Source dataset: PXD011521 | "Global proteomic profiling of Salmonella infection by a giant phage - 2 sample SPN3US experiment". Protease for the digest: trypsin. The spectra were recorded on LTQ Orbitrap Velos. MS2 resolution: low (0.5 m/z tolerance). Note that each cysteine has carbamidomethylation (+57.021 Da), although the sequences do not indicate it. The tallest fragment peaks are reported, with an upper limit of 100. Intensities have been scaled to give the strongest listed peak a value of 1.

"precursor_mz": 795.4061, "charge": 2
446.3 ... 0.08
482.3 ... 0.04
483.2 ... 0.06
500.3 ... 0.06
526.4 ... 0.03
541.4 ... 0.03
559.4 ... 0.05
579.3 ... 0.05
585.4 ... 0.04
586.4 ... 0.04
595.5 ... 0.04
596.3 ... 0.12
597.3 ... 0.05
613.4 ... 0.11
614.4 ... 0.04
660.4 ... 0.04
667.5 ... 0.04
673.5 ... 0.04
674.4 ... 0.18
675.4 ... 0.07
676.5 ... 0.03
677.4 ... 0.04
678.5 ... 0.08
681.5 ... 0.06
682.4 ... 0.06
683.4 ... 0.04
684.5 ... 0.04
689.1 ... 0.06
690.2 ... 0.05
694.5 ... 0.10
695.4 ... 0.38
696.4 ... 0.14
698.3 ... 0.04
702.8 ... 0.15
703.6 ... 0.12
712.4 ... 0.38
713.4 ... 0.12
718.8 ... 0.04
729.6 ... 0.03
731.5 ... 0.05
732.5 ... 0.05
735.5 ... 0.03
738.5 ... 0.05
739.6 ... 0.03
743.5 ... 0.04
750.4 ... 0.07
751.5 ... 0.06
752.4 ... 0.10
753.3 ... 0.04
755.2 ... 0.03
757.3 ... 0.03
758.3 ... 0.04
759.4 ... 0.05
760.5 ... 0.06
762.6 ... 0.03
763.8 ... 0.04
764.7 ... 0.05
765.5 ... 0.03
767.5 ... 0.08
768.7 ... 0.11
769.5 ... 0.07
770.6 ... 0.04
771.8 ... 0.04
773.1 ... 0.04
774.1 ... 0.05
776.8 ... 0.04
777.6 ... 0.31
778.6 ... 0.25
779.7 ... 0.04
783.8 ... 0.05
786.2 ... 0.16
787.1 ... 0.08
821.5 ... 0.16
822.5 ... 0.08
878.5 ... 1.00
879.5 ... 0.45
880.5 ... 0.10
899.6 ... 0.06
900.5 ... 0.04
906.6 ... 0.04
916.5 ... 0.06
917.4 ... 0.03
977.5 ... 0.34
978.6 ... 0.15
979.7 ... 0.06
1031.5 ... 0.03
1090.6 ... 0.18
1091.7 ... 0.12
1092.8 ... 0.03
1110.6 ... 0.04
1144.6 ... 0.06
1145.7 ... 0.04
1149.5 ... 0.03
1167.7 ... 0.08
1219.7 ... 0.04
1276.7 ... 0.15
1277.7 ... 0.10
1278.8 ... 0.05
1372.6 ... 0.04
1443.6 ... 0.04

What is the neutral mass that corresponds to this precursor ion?
1588.798 Da [(m/z − 1.00728) × 2].

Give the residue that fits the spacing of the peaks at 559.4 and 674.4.
Delta = 115.0; match: aspartate (D) (residue mass 115.0).

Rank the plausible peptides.
#1 NAQGELVGFDIDLAK 0.99

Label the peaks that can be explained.
446.3 (y4); 482.3 (b5-H2O); 483.2 (b5-NH3); 500.3 (b5); 541.4 (y5-H2O); 559.4 (y5); 596.3 (b6-NH3); 597.3 (b6-NH3 isotope); 613.4 (b6); 614.4 (b6 isotope); 674.4 (y6); 675.4 (y6 isotope); 695.4 (b7-NH3); 696.4 (b7-NH3 isotope); 702.8 (y13^2+); 712.4 (b7); 713.4 (b7 isotope); 752.4 (b8-NH3); 753.3 (b8-NH3 isotope); 786.2 (prec-H2O^2+); 821.5 (y7); 822.5 (y7 isotope); 878.5 (y8); 879.5 (y8 isotope); 916.5 (b9); 917.4 (b9 isotope); 977.5 (y9); 978.6 (y9 isotope); 1031.5 (b10); 1090.6 (y10); 1091.7 (y10 isotope); 1144.6 (b11); 1145.7 (b11 isotope); 1219.7 (y11); 1276.7 (y12); 1277.7 (y12 isotope)

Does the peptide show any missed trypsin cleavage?
The peptide contains none.

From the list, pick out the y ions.
y4, y5, y6, y7, y8, y9, y10, y11, y12 and y13.

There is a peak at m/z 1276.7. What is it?
The signal at m/z 1276.7 is annotated y12: the last 12 residues (GELVGFDIDLAK), charge 1+.